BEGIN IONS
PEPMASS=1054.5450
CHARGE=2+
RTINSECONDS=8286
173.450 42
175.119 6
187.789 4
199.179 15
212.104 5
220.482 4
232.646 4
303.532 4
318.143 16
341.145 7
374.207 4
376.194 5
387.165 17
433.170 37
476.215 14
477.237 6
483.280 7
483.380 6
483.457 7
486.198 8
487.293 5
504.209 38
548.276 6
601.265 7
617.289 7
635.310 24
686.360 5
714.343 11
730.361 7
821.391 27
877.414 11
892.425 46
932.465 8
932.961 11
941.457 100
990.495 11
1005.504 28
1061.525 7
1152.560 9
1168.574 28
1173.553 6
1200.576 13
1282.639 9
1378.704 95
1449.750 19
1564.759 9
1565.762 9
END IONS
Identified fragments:
y_17^2: 941.457
y_12: 1378.704
y_8: 892.425
PGYDA internal: 504.209
PGYD internal: 433.170
y_9: 1005.504
y_10: 1168.574
y_7: 821.391
y_6: 635.310
y_13: 1449.750
PGY internal: 318.143
a_2: 199.179
y_17-18^2 iso1: 932.961
y_14 iso1: 1565.762
y_14: 1564.759
y_17-18^2: 932.465
y_6-18: 617.289
y_4: 477.237
y_1: 175.119
y_5: 548.276
PIYI internal: 487.293
y_3: 376.194
PIY internal: 374.207
Candidate: LIPGYDAPIYIAWSATSNR, 0.99
Modified residues: none | Formula: C98H146N24O28 | Calculated monoisotopic mass: 2107.0738 Da | Precursor mass error: +0.8 ppm | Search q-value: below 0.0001 | Protein match: Glutamine synthetase (glnA, C0CXE1) | Species: [Clostridium] asparagiforme

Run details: The sample: material: cell lysate; treatment: vehicle (DMSO); time: 4 h. Enzyme: trypsin. Which instrument? Orbitrap Fusion.